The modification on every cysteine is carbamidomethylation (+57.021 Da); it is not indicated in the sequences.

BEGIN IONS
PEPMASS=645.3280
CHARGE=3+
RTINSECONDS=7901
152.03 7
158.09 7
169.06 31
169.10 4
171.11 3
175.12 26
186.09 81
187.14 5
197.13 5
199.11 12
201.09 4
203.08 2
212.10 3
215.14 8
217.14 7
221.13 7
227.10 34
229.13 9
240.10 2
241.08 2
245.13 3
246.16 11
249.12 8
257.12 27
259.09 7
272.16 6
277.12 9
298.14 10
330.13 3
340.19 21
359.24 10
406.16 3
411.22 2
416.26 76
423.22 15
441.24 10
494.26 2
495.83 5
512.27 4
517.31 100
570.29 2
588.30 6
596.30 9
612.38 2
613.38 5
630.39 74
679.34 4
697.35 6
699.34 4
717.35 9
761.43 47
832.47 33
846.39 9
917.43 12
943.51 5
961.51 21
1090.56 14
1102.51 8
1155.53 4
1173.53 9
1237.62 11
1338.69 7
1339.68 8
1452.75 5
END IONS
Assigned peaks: 517.31 y5 | 186.09 b2 | 416.26 y4 | 630.39 y6 | 761.43 y7 | 227.10 internal PE | 832.47 y8 | 169.06 b2-NH3 | 257.12 b3 | 175.12 y1 | 340.19 internal PEL | 961.51 y9 | 1090.56 y10 | 199.11 internal PE-CO | 246.16 y2 | 1237.62 y11 | 441.24 internal PELT | 359.24 y3 | 298.14 internal APE | 717.35 internal PELTFE | 1173.53 b11 | 277.12 internal FE | 596.30 b6 | 229.13 a3 | 249.12 internal TF | 1102.51 b10 | 1339.68 y12 isotope | 215.14 internal LT | 1338.69 y12 | 217.14 internal ML-CO | 158.09 a2 | 221.13 internal TF-CO | 259.09 internal EE | 272.16 internal LTG | 697.35 b7 | 588.30 internal PELTF | 187.14 internal LT-CO | 943.51 y9-H2O | 197.13 internal LT-H2O | 169.10 internal AP | 1155.53 b11-H2O | 201.09 internal EA | 679.34 b7-H2O | 245.13 internal ML | 406.16 internal FEE | 171.11 internal GL | 330.13 internal EEA | 240.10 b3-NH3 | 411.22 internal APEL | 241.08 internal EE-H2O | 612.38 y6-H2O | 203.08 internal AM
Peptide call: GQAPELTFEEAMLTGLAR
ID confidence: 0.99
Elemental formula: C84H136N22O28S; Calculated monoisotopic mass: 1932.9615 Da; Backbone bonds with an ion: 14 of 17; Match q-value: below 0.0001; Protein match: Threonine synthase (thrC, Q5LNY2); Species: Ruegeria pomeroyi; Order taken from the database: G1-Q2, P4-L6

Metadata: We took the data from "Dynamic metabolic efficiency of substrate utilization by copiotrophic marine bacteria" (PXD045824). The study's record names Alteromonas macleodii and Ruegeria pomeroyi DSS-3. Two copiotrophic marine bacteria, Ruegeria pomeroyi DSS-3 and Alteromonas macleodii MIT1002, were grown in batch culture on glucose, acetate, or both at equal carbon equivalents. Growth, uptake, respiration and gene and protein expression were followed through the growth cycle to understand determinants of bacterial growth and carbon use efficiency. Proteomes of biological triplicates were measured by label-free LC-MS/MS. Experimental condition: strain: DSS-3; material: cells; medium: acetate. The peptides result from digestion with trypsin. Tandem mass spectra were obtained on Orbitrap Fusion.